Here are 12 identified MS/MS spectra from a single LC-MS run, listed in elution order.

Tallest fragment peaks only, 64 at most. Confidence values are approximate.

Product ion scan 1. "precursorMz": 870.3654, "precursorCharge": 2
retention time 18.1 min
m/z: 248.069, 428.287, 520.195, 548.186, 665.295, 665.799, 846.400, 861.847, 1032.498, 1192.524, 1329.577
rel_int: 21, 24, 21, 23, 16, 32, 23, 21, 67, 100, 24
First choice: SC(+57.02)YHC(+57.02)SVQVNNSER
Match probability: 90%
Precursor error: +0.6 ppm
Fragment matches:
248.069: b2
520.195: a4
548.186: b4
665.295: y11 2+
846.400: y7
861.847: precursor-NH3 2+
1032.498: y9
1192.524: y10
1329.577: y11

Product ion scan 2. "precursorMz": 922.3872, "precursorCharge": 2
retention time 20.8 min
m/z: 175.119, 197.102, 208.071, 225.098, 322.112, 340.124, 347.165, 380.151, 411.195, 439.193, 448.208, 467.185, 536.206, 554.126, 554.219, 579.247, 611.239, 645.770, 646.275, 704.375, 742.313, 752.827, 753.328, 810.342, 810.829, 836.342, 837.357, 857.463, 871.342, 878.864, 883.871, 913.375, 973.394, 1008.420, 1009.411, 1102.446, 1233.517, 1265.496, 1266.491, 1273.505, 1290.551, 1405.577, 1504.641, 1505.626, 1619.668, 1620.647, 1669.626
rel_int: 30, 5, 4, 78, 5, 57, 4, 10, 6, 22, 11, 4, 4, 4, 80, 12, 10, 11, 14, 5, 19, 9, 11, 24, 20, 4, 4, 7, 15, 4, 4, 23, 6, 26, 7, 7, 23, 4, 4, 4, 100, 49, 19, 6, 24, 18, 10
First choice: SHDVDGPQHEYMTGDR
Match probability: 99%
Precursor error: +0.4 ppm
Fragment matches:
175.119: y1
197.102: a2
225.098: b2
322.112: b3-H2O
340.124: b3
347.165: y3
411.195: a4
439.193: b4
448.208: y4
467.185: internal-HDVD
536.206: b5-H2O
554.219: b5
579.247: y5
611.239: b6
645.770: y11 2+
646.275: y11 2+ M+1
742.313: y6
752.827: y13 2+
753.328: y13 2+ M+1
810.342: y14 2+
836.342: b8
871.342: y7
878.864: y15 2+
913.375: precursor-H2O 2+
973.394: b9
1008.420: y8
1102.446: b10
1233.517: y10
1265.496: b11
1266.491: b11 M+1
1273.505: y11-NH3
1290.551: y11
1405.577: y12
1504.641: y13
1619.668: y14
1669.626: b15

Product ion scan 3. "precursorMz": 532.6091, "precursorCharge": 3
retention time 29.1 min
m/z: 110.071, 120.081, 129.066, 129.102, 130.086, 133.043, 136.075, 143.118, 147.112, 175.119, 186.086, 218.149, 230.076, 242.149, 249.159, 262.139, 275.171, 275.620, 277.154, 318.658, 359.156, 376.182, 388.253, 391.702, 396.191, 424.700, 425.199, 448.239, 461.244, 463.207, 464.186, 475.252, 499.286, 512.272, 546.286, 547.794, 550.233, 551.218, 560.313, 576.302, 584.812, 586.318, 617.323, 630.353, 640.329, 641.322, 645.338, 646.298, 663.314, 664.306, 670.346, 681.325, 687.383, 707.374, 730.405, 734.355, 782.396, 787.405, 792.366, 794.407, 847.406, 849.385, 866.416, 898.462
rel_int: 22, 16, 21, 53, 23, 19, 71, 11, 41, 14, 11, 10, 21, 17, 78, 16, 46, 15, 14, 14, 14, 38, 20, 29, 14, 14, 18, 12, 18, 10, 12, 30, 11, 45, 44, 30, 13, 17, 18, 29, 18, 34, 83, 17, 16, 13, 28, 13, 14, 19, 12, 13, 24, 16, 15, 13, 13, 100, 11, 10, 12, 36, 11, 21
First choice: QQSHSIQGLAAVNDK
Match probability: 99%
Precursor error: -0.5 ppm
Fragment matches:
110.071: H immonium
129.102: y1-H2O
130.086: y1-NH3
147.112: y1
242.149: internal-GLA
262.139: y2
275.620: b5-H2O 2+
359.156: y3-NH3
376.182: y3
396.191: b7-H2O 2+
424.700: b8-H2O 2+
425.199: b8-NH3 2+
463.207: b4-H2O
464.186: b4-NH3
475.252: y4
546.286: y5
550.233: b5-H2O
551.218: b5-NH3
617.323: y6
663.314: b6-H2O
664.306: b6-NH3
670.346: y13 2+
681.325: b6
730.405: y7
792.366: b7-NH3
849.385: b8-NH3
866.416: b8
898.462: y9-NH3

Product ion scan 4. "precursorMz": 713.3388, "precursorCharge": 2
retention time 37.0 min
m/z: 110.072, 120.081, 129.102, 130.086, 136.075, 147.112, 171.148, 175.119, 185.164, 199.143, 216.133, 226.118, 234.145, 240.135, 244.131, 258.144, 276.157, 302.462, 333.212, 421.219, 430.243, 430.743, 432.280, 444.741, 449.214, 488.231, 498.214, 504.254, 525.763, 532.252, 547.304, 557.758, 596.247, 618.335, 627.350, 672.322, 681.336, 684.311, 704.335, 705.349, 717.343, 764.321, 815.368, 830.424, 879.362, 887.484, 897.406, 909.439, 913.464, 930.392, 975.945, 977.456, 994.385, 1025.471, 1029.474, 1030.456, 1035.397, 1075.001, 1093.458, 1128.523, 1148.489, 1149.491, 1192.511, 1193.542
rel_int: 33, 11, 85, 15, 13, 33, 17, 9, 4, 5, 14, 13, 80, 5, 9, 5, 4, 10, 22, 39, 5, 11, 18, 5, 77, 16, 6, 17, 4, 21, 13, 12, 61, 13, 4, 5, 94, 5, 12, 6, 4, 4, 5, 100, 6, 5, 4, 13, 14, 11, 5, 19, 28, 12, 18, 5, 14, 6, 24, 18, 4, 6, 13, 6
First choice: (-17.03)-QSLHM(+15.99)PADDVVSK
Match probability: 99%
Precursor error: +1.7 ppm
Fragment matches:
110.072: H immonium
129.102: y1-H2O
130.086: y1-NH3
147.112: y1
171.148: internal-VV-CO
199.143: internal-VV
216.133: y2-H2O
234.145: y2
333.212: y3
421.219: a4
432.280: y4
449.214: b4
498.214: internal-PADDV
525.763: y10-CH4SO 2+
532.252: b5-CH4SO
547.304: y5
557.758: y10 2+
596.247: b5
681.336: precursor-CH4SO 2+
704.335: precursor-H2O 2+
815.368: b8-CH4SO
830.424: y8
879.362: b8
913.464: y9-CH4SO
930.392: b9-CH4SO
977.456: y9
994.385: b9
1093.458: b10
1128.523: b11-CH4SO
1192.511: b11

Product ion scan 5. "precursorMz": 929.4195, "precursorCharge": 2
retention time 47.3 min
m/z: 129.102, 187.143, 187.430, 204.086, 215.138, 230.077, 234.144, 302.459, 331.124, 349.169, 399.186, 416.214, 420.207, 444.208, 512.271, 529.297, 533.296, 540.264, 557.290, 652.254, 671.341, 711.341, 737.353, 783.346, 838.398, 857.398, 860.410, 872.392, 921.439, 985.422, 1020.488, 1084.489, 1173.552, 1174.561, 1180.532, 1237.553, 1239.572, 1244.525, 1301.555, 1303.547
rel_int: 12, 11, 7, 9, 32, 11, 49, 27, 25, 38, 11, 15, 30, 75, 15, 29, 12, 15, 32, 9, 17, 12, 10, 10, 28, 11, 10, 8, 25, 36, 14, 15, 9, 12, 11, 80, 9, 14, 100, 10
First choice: ITDNIGC(+57.02)VM(+15.99)TGM(+15.99)IADSK
Match probability: 99%
Precursor error: -4.0 ppm
Fragment matches:
129.102: y1-H2O
187.143: a2
215.138: b2
230.077: internal-DN
234.144: y2
331.124: internal-TDN
349.169: y3
416.214: a4
420.207: y4
444.208: b4
529.297: a5
533.296: y5
540.264: b5-NH3
557.290: b5
737.353: y7
838.398: y8
985.422: y9
1084.489: y10
1180.532: y11-CH4SO
1237.553: y12-CH4SO
1244.525: y11
1301.555: y12

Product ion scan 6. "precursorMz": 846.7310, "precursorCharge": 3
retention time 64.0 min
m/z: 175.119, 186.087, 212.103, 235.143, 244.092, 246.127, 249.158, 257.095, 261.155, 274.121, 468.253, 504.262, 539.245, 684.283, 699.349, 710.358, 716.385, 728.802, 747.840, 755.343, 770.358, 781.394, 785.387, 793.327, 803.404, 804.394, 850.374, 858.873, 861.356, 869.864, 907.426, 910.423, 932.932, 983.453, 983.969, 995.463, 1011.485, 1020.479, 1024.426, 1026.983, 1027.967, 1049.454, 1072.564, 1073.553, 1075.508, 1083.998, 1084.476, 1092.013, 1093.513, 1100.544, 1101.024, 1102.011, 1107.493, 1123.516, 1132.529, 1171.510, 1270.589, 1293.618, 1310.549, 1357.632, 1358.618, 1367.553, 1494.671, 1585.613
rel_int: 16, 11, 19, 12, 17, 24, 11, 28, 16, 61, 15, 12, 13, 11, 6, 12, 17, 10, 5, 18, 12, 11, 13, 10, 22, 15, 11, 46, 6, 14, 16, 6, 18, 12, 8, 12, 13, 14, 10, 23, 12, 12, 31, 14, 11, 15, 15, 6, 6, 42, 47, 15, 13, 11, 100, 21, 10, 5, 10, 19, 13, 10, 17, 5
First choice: LC(+57.02)PNSTGAEIHSVC(+57.02)TEAGM(+15.99)FAIR with an M+1 precursor
Match probability: 90%
Fragment matches:
175.119: y1
246.127: a2
274.121: b2
710.358: y6
747.840: y13 2+
781.394: y7
804.394: y14 2+
869.864: b16-H2O 2+
932.932: y17 2+
983.453: y18 2+
1011.485: y9
1026.983: y19 2+
1083.998: y20 2+
1123.516: y21-H2O 2+
1132.529: y21 2+
1171.510: y10
1270.589: y11
1293.618: y12-CH4SO
1357.632: y12
1494.671: y13

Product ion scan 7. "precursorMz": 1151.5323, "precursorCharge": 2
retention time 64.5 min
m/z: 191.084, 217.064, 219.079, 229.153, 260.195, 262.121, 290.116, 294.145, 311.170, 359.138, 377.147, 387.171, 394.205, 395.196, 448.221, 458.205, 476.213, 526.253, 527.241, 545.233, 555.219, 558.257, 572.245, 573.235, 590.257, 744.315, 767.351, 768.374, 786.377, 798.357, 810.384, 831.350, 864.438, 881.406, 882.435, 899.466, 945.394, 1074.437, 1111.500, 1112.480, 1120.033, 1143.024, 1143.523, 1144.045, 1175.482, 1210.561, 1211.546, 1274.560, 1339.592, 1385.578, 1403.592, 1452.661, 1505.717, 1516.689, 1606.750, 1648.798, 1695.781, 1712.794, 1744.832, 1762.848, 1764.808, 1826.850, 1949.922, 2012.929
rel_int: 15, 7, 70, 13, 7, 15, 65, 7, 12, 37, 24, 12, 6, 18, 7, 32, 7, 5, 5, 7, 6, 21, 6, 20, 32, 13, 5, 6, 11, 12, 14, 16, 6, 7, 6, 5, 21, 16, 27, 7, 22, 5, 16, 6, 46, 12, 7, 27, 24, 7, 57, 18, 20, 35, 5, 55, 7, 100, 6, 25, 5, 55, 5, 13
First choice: M(+15.99)AASVNPVIEVTENSGEYTM(+15.99)K
Match probability: 99%
Precursor error: -0.2 ppm
Fragment matches:
191.084: a2
219.079: b2
262.121: a3
290.116: b3
294.145: y2
311.170: internal-VNP
359.138: b4-H2O
377.147: b4
395.196: y3
448.221: a5
458.205: b5-H2O
476.213: b5
558.257: y4
572.245: b6-H2O
573.235: b6-NH3
590.257: b6
744.315: y6
767.351: y7-CH4SO
768.374: b8-H2O
786.377: b8
831.350: y7
882.435: b9-NH3
899.466: b9
945.394: y8
1074.437: y9
1143.024: precursor-NH3 2+
1175.482: y10
1210.561: y11-CH4SO
1274.560: y11
1339.592: y12-CH4SO
1385.578: y12-H2O
1403.592: y12
1516.689: y13
1648.798: y15-CH4SO
1695.781: y15-NH3
1712.794: y15
1762.848: y16-CH4SO
1826.850: y16
2012.929: y18

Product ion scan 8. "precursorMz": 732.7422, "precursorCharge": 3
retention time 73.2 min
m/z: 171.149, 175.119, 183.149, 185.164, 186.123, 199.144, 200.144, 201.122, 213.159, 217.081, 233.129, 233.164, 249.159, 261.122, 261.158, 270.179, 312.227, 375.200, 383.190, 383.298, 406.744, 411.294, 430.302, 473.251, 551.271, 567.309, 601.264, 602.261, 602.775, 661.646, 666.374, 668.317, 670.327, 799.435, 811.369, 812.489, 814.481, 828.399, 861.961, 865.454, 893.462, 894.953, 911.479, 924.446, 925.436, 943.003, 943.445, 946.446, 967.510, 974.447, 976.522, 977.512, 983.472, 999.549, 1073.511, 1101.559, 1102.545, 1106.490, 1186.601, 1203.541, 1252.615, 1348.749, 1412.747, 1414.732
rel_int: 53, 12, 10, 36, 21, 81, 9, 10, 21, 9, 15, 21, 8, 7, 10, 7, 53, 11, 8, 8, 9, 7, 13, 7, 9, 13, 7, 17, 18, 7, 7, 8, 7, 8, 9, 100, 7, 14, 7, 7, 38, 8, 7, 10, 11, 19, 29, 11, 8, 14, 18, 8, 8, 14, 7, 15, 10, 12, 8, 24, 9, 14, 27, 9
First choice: VVLVGMGKPEM(+15.99)NIPLGDALVK
Match probability: 90%
Precursor error: -0.5 ppm
Fragment matches:
171.149: a2
185.164: internal-VL-CO
186.123: internal-GK
199.144: b2
213.159: internal-VL
270.179: internal-LVG
312.227: b3
383.190: internal-PLGD
383.298: a4
406.744: y8 2+
411.294: b4
430.302: y4
601.264: internal-PEM(+15.99)NI
799.435: y15 2+
812.489: y8
893.462: y17 2+
943.003: y18 2+
967.510: b19-NH3 2+
999.549: y19 2+
1348.749: y13-CH4SO
1412.747: y13

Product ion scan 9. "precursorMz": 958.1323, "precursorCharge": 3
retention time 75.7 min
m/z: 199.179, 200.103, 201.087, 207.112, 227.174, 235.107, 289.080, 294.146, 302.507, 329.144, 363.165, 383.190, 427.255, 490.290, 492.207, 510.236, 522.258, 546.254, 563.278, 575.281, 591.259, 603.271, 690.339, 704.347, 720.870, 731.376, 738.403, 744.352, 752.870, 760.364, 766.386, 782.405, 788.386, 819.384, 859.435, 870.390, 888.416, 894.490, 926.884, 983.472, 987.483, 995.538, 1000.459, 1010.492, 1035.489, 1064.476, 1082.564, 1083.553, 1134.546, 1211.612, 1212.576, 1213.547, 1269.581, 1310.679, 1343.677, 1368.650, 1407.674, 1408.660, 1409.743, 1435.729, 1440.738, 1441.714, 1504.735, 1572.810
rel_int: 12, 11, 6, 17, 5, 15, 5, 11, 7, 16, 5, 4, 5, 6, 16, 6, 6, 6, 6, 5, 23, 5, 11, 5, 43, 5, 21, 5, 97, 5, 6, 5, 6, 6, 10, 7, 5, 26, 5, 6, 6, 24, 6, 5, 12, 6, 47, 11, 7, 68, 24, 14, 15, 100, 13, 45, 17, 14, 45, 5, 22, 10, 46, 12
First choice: YAFGAAGKPEYNVPPNADVEFIVEM(+15.99)K
Match probability: 90%
Precursor error: -1.3 ppm
Fragment matches:
200.103: internal-GAA
207.112: a2
235.107: b2
294.146: y2
383.190: y6-NH3 2+
510.236: b5
522.258: y4
563.278: y9 2+
603.271: internal-PEYNV
704.347: y12 2+
720.870: y13-CH4SO 2+
744.352: y13-NH3 2+
752.870: y13 2+
766.386: b8
782.405: y6
859.435: y15 2+
1269.581: b12
1343.677: y12-CH4SO
1368.650: b13
1407.674: y12
1440.738: y13-CH4SO
1504.735: y13

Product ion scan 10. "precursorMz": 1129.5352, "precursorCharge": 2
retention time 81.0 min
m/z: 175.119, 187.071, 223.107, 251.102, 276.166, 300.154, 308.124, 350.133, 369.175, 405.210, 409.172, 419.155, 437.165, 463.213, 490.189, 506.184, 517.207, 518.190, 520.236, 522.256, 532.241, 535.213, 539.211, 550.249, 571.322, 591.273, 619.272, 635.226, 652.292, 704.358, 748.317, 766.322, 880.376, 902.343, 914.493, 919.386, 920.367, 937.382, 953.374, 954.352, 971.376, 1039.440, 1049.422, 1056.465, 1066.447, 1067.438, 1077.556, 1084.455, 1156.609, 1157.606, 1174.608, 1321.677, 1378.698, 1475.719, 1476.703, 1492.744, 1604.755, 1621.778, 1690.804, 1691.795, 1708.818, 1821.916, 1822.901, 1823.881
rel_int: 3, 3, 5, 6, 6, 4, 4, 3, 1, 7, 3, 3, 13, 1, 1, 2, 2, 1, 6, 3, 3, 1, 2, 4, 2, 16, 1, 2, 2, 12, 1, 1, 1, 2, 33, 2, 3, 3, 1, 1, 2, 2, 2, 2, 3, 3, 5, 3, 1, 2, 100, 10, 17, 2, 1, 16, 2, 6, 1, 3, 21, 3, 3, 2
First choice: SYGEISENGFPYPIIADETR
Match probability: 99%
Precursor error: +0.9 ppm
Fragment matches:
175.119: y1
187.071: internal-GE
223.107: a2
251.102: b2
276.166: y2
300.154: internal-GEI
308.124: b3
350.133: internal-YGE
405.210: y3
409.172: a4
419.155: b4-H2O
437.165: b4
520.236: y4
522.256: a5
532.241: b5-H2O
550.249: b5
591.273: y5
619.272: b6-H2O
704.358: y6
748.317: b7-H2O
766.322: b7
914.493: y8
919.386: b9-H2O
920.367: b9-NH3
937.382: b9
1056.465: a10
1066.447: b10-H2O
1067.438: b10-NH3
1077.556: y9
1084.455: b10
1156.609: y10-H2O
1174.608: y10
1321.677: y11
1378.698: y12
1475.719: y13-NH3
1492.744: y13
1604.755: y14-NH3
1621.778: y14
1690.804: y15-H2O
1691.795: y15-NH3
1708.818: y15

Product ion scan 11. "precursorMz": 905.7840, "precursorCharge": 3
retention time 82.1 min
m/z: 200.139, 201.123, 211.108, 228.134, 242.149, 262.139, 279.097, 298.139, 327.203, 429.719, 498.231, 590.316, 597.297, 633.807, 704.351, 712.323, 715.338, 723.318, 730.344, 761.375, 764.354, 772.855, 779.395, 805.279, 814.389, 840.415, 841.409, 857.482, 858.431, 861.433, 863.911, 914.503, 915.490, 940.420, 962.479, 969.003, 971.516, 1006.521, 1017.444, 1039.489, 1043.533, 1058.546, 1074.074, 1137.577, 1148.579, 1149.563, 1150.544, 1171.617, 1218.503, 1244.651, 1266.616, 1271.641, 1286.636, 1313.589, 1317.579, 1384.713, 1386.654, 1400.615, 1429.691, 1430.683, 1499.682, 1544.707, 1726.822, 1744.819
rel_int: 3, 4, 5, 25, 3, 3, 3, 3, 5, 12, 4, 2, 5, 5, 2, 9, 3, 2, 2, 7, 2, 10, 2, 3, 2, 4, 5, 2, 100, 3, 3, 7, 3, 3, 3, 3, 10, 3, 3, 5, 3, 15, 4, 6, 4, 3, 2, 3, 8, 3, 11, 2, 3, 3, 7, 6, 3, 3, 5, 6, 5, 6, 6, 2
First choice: VQVSNIVHEMEYDLSLPGNTQVDK
Match probability: 99%
Precursor error: +3.0 ppm
Fragment matches:
200.139: a2
201.123: internal-LS
211.108: b2-NH3
228.134: b2
262.139: y2
279.097: internal-YD
327.203: b3
429.719: y8 2+
498.231: internal-PGNTQ
590.316: y5
597.297: internal-PGNTQV
633.807: b11 2+
704.351: y6
715.338: b12 2+
761.375: y7
764.354: b13-NH3 2+
772.855: b13 2+
840.415: y8-H2O
841.409: y8-NH3
858.431: y8
863.911: b15-H2O 2+
971.516: y9
1006.521: b9
1058.546: y10
1137.577: b10
1171.617: y11
1266.616: b11
1286.636: y12
1429.691: b12
1430.683: b12 M+1
1544.707: b13
1726.822: b15-H2O
1744.819: b15

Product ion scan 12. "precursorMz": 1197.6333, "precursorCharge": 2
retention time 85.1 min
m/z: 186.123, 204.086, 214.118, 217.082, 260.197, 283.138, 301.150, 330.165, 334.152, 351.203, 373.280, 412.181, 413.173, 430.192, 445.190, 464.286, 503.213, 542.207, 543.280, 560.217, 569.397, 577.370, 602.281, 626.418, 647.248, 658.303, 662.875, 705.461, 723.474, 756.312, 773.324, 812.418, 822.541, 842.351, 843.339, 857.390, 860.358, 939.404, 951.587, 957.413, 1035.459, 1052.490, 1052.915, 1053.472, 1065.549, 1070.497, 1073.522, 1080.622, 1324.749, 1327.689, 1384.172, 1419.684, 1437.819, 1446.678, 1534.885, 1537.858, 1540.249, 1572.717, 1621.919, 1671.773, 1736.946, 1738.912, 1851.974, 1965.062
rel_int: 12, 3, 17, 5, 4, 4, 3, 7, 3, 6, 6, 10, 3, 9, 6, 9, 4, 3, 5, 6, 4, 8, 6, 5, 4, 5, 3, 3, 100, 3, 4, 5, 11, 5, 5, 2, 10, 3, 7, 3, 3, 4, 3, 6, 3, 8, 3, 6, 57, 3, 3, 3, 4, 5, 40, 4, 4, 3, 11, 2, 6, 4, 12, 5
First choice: NVSELDDSPLPFEEVPGPVILK
Match probability: 90%
Precursor error: +6.4 ppm
Fragment matches:
186.123: a2
214.118: b2
217.082: internal-SE
260.197: y2
283.138: b3-H2O
301.150: b3
330.165: internal-SEL
351.203: internal-VPGP
373.280: y3
412.181: b4-H2O
430.192: b4
445.190: internal-SELD
464.286: internal-PGPVI
503.213: internal-PFEE
543.280: b5
569.397: y5
577.370: internal-PGPVIL
602.281: internal-PFEEV
626.418: y6
658.303: b6
662.875: y12 2+
723.474: y7
756.312: b7-NH3
773.324: b7
822.541: y8
842.351: b8-H2O
843.339: b8-NH3
860.358: b8
939.404: b9-H2O
951.587: y9
957.413: b9
1052.490: b10-H2O
1053.472: b10-NH3
1070.497: b10
1080.622: y10
1324.749: y12
1437.819: y13
1534.885: y14
1572.717: b14
1621.919: y15
1671.773: b15
1736.946: y16
1851.974: y17
1965.062: y18

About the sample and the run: The sample comes from Nasonia vitripennis. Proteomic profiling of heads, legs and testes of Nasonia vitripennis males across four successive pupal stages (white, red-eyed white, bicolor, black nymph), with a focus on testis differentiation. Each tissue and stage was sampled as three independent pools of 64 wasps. Proteins were subjected to digestion with trypsin. Source instrument: Q Exactive HF.